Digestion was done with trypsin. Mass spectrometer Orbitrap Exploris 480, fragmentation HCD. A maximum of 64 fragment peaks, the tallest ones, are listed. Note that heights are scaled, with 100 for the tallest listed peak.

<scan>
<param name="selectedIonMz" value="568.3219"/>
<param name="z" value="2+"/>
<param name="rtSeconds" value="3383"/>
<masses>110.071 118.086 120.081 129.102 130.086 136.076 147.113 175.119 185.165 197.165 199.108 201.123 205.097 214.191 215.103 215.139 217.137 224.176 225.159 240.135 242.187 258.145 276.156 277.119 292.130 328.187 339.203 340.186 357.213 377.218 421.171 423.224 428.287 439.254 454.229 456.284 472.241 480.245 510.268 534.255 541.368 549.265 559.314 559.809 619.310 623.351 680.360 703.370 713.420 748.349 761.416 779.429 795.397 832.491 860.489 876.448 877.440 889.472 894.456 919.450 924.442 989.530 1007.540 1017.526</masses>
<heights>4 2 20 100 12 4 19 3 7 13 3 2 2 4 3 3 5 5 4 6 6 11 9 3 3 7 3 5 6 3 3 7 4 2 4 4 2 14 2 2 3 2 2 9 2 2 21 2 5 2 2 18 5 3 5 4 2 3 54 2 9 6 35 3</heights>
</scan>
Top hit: KLDVLSGFEK (high, 99%)
Molecular formula: C52H86N12O16; Monoisotopic mass: 1134.6285 Da; Intensity explained: 81%; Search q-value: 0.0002; Termini: one end was not made by the enzyme; Stretches of unproven order: L5-S6
Peak labels: 120.081 [immonium F]; 129.102 [y1-H2O]; 130.086 [y1-NH3]; 147.113 [y1]; 201.123 [int LS]; 205.097 [int GF]; 214.191 [a2]; 215.103 [int DV]; 224.176 [b2-H2O]; 225.159 [b2-NH3]; 242.187 [b2]; 258.145 [y2-H2O]; 276.156 [y2]; 277.119 [int FE]; 292.130 [int SGF]; 328.187 [int LDV]; 339.203 [b3-H2O]; 340.186 [b3-NH3]; 357.213 [b3]; 421.171 [int SGFE]; 423.224 [y3]; 428.287 [a4]; 439.254 [b4-NH3]; 456.284 [b4]; 480.245 [y4]; 549.265 [y5-H2O]; 559.314 [parent-H2O++]; 559.809 [parent-NH3++]; 680.360 [y6]; 713.420 [b7]; 761.416 [y7-H2O]; 779.429 [y7]; 832.491 [a8]; 860.489 [b8]; 876.448 [y8-H2O]; 894.456 [y8]; 989.530 [b9]; 1007.540 [y9]